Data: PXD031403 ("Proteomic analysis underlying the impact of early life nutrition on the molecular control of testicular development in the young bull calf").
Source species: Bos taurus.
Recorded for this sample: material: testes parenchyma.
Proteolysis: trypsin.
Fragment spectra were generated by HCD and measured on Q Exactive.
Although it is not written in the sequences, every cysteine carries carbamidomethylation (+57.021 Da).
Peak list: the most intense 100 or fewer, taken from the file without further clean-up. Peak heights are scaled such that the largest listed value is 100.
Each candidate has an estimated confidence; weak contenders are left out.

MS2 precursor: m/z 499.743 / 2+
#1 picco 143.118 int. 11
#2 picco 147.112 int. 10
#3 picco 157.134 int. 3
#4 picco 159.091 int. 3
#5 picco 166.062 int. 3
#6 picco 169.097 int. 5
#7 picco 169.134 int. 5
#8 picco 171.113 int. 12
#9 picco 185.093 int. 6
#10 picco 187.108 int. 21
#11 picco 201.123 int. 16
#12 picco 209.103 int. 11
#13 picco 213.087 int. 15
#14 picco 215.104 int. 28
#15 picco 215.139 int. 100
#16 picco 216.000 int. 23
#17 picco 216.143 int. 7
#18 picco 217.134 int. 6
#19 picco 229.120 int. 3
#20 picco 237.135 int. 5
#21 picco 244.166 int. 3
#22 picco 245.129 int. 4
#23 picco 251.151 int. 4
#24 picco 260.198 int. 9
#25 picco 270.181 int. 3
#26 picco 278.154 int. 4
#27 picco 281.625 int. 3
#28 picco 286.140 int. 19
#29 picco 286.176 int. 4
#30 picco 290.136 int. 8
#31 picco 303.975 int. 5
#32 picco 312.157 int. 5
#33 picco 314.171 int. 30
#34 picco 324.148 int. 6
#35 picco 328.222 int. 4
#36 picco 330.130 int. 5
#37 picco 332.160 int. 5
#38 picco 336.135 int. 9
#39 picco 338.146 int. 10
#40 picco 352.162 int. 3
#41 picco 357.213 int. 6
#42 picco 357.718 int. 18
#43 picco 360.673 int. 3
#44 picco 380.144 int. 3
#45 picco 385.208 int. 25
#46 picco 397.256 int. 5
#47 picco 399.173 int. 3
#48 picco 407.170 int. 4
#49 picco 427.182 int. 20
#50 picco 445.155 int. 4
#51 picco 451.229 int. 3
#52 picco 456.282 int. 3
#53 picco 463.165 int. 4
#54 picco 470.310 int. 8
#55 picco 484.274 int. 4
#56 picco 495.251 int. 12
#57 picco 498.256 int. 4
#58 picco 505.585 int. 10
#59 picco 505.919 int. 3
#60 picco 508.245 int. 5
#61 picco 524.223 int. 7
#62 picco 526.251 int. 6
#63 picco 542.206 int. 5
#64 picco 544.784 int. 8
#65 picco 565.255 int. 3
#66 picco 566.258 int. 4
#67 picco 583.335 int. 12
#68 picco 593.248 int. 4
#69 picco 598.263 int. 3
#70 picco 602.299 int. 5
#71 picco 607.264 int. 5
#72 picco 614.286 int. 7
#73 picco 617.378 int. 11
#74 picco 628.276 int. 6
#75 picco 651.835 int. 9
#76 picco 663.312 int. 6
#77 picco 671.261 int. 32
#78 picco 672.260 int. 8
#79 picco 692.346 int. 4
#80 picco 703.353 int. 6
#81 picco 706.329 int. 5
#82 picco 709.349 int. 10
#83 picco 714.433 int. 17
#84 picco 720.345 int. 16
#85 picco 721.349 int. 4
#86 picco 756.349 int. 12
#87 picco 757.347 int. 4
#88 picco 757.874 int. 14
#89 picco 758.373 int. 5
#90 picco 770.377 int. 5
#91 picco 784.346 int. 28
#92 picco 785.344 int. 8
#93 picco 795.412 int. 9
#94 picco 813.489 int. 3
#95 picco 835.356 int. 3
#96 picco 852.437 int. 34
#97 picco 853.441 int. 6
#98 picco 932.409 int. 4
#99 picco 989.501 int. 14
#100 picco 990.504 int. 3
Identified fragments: imm. W = 159.091, b(2) = 209.103, y(2) = 215.139, y(2) iso1 = 216.143, y(3) = 328.222, b(5)++ = 336.135, b(3) = 338.146, EWM[+15.9949]-H2O internal = 445.155, EWM[+15.9949] internal = 463.165, b(4) = 524.223, b(5)-CH4SO = 607.264, b(5) = 671.261, b(5) iso1 = 672.260, b(6)-CH4SO = 720.345, b(6)-CH4SO iso1 = 721.349, a(6) = 756.349, a(6) iso1 = 757.347, b(6) = 784.346, b(6) iso1 = 785.344
Possible peptides:
- AHEWM[+15.9949]LPV [0.99]
Chemical formula: C46H67N11O12S; Monoisotopic mass: 997.4691 Da; Intensity explained: 29%; Bonds covered: 5 of 7; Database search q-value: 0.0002; Species: Bos taurus; Order taken from the database: A1-H2, P7-V8
Probably co-isolated: VDVAVPDVDVHGPDWHLK [z=4] - y(1) = 147.112, b(2) = 215.104, y(2) = 260.198, b(3) = 314.171, b(4) = 385.208, y(3) = 397.256, b(5) = 484.274, y(4) = 583.335, y(6) = 795.412, y(7) = 852.437, y(8) = 989.501